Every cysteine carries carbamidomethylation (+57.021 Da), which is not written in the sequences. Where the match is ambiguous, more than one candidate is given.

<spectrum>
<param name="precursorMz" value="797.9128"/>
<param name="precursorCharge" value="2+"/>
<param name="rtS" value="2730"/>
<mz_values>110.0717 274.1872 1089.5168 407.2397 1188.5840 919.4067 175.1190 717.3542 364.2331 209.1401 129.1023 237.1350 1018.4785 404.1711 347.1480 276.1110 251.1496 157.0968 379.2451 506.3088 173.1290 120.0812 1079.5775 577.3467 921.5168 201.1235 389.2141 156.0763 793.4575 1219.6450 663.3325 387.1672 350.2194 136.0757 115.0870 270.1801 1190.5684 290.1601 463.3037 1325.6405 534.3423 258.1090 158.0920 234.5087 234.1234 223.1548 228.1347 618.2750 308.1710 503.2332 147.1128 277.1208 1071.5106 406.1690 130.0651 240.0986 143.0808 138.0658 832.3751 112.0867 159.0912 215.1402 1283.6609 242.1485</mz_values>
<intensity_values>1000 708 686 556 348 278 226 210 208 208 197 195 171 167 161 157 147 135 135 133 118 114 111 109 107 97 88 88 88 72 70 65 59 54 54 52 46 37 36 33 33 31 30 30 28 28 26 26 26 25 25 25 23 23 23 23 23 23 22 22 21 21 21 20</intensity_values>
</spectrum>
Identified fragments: [(110.07, "immonium H"), (112.09, "immonium R-NH3"), (129.10, "a1"), (157.10, "b1"), (158.09, "y1-NH3"), (175.12, "y1"), (209.14, "internal-HV-CO"), (223.15, "internal-LH-CO"), (237.14, "internal-HV"), (251.15, "internal-LH"), (270.18, "b2"), (274.19, "y2"), (308.17, "internal-HVA"), (350.22, "internal-LHV"), (379.25, "a3"), (389.21, "y3"), (407.24, "b3"), (506.31, "b4"), (577.35, "b5"), (663.33, "y12++"), (717.35, "y6"), (832.38, "y7"), (919.41, "y8"), (1018.48, "y9"), (1071.51, "y10-H2O"), (1089.52, "y10"), (1188.58, "y11"), (1325.64, "y12")]
Best candidate: [Carbamyl]-LLHVAVSDVNDDVR (confidence 99%)
Molecular formula: C67H111N21O24; Precursor error: -0.0 ppm; Matched intensity: 73%; Bonds covered: 11 of 13; Protein match: 26S proteasome non-ATPase regulatory subunit 1 (PSMD1, Q99460); Taxon: Homo sapiens; Measured neutral mass: 1593.811 Da

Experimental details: Sample species: Homo sapiens. Digestion of the proteins employed trypsin. Frag. method: HCD.